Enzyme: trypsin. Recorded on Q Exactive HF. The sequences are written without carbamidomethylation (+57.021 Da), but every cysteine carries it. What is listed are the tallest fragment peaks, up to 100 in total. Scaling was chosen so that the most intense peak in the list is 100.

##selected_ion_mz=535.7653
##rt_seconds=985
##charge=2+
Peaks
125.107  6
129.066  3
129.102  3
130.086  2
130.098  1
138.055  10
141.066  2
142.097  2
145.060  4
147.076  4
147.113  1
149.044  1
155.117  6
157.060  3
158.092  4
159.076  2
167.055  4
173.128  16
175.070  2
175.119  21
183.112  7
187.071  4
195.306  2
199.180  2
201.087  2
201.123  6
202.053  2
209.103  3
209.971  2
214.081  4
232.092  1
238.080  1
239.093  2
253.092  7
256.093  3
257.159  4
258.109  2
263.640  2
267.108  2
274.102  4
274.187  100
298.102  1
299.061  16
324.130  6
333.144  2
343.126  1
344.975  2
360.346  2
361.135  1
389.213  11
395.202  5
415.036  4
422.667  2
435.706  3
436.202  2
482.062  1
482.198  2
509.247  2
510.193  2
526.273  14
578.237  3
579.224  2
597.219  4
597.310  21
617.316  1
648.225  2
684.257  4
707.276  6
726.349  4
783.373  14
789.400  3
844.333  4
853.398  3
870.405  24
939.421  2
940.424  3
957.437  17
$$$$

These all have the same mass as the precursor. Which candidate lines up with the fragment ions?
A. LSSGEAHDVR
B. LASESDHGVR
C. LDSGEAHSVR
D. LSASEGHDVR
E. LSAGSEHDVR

Result: A, LSSGEAHDVR. Totals of matched b and y ions: 11 for A, 3 for B, 3 for C, 8 for D and 8 for E.

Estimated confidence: secure
Labelled peaks: 175.119 [y1], 274.187 [y2], 389.213 [y3], 526.273 [y4], 597.310 [y5], 726.349 [y6], 783.373 [y7], 870.405 [y8], 435.706 [y8++], 957.437 [y9], 201.123 [b2], 158.092 [y1-NH3], 257.159 [y2-NH3], 509.247 [y4-NH3], 939.421 [y9-H2O], 183.112 [b2-H2O], 173.128 [a2], 145.060 [int SG], 147.076 [int SS-CO], 157.060 [int SS-H2O], 159.076 [int GE-CO], 175.070 [int SS], 187.071 [int GE], 201.087 [int EA], 209.103 [int AH], 214.081 [int SSG-H2O], 232.092 [int SSG], 253.092 [int HD], 256.093 [int SGE-H2O], 258.109 [int GEA], 274.102 [int SGE], 324.130 [int AHD], 361.135 [int SSGE]